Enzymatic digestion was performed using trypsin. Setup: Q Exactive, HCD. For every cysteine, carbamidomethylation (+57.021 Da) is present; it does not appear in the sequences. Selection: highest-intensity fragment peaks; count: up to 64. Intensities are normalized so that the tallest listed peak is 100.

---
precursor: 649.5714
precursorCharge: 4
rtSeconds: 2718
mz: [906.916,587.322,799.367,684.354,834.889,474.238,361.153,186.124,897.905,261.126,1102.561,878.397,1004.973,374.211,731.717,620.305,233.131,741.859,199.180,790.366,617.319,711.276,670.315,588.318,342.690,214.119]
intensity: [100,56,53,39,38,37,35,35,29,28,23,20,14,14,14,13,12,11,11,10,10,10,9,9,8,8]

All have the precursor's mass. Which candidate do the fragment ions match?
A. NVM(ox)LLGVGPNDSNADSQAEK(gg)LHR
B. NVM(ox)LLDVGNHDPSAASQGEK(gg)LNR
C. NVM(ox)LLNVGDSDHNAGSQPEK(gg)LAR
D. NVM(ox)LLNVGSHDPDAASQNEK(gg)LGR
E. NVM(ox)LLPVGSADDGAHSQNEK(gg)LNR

NVM(ox)LLPVGSADDGAHSQNEK(gg)LNR, option E. Number of matched b and y ions: 6 for A, 6 for B, 6 for C, 6 for D and 14 for E.

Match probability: 0.99
What each peak is: 1102.561 [y8], 620.305 [y9^2], 684.354 [y11^2], 741.859 [y12^2], 799.367 [y13^2], 834.889 [y14^2], 878.397 [y15^2], 906.916 [y16^2], 1004.973 [y18^2], 670.315 [y18^3], 214.119 [b2], 361.153 [b3], 474.238 [b4], 587.322 [b5], 790.366 [y13-18^2], 897.905 [y16-18^2], 186.124 [a2], 233.131 [M(ox)L-28 internal], 261.126 [M(ox)L internal], 374.211 [M(ox)LL internal]